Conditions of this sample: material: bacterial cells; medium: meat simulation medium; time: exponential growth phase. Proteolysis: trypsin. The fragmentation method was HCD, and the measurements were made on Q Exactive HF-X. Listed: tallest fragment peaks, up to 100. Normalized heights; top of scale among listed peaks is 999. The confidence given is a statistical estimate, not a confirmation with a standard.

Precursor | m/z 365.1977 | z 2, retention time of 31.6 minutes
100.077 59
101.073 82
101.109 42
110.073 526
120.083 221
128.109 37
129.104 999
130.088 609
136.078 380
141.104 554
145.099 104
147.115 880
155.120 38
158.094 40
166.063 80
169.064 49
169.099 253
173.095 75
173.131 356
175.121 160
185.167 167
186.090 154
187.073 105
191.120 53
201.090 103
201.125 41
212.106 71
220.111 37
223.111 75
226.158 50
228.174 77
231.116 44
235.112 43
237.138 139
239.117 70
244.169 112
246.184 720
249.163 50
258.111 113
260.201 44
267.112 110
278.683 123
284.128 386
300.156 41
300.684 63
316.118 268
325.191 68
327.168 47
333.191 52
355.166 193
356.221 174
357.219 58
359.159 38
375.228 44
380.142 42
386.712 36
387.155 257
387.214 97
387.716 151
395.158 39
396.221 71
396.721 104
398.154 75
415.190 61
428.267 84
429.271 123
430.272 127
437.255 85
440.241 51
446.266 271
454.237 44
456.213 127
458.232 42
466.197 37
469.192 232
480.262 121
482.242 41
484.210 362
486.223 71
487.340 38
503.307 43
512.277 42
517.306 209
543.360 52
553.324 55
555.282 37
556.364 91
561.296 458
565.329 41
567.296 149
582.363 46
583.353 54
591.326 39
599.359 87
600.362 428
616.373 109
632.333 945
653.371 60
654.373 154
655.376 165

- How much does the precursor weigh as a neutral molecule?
  728.381 Da. Working: subtract the proton mass 1.00728 from the m/z, then multiply by 2.

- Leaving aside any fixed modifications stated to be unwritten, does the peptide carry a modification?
  No, none.

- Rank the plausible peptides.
  PADAEVK
Est. probability: 99%
Other contenders: -

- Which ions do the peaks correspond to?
  101.109 is imm(K), 129.104 is y1-18, 130.088 is y1-17, 141.104 is a2, 147.115 is y1, 169.099 is b2, 228.174 is y2-18, 246.184 is y2, 258.111 is internal ADA, 284.128 is b3, 316.118 is internal DAE, 327.168 is a4, 355.166 is b4, 357.219 is y3-18, 375.228 is y3, 387.155 is internal ADAE, 415.190 is internal DAEV, 446.266 is y4, 456.213 is a5, 466.197 is b5-18, 484.210 is b5, 561.296 is y5, 632.333 is y6

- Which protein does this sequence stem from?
  Proline--tRNA ligase (proS, A0AB35G0Z0, Leuconostoc gelidum), residues 15 to 21 (shared; other genes: 1).

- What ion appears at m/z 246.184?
  m/z 246.184 is y2: the last 2 residues (VK), charge 1+.

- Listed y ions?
  y1, y2, y3, y4, y5 and y6.